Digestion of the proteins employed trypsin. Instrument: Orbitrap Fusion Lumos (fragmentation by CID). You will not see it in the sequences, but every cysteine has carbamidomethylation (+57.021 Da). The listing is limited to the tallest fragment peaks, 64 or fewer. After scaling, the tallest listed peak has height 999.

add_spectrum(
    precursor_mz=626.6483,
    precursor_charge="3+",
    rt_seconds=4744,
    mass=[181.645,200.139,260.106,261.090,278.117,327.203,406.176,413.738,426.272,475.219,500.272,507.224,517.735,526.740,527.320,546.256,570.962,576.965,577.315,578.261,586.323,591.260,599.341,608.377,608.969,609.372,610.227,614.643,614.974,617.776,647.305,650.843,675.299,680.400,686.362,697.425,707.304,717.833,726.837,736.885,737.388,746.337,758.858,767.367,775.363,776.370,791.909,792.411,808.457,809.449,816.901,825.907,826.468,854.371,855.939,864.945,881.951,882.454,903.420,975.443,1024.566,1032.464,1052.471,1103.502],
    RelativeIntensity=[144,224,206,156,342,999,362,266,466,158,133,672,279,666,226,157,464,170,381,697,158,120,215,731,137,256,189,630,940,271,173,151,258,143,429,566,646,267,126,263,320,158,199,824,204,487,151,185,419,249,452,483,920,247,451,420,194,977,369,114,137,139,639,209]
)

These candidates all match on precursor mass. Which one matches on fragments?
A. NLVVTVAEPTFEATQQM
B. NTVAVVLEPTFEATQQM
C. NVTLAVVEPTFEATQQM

Best fit: A
b and y ions matched: 13 for A, 10 for B and 10 for C.

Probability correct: 99%
Matched peaks:
b3: 327.203
b8: 826.468
b6-H2O: 608.377
y5: 578.261
y4: 507.224
y6: 707.304
y9: 1052.471
b7: 697.425
b4: 426.272
b8-H2O: 808.457
y3: 406.176
y2: 278.117
b8-NH3: 809.449
y7: 854.371
b5: 527.320
a2: 200.139
y2-H2O: 260.106
internal PTFEAT: 647.305
internal EPTF: 475.219
internal PTFEA: 546.256
y2-NH3: 261.090
b7-NH3: 680.400
b10: 1024.566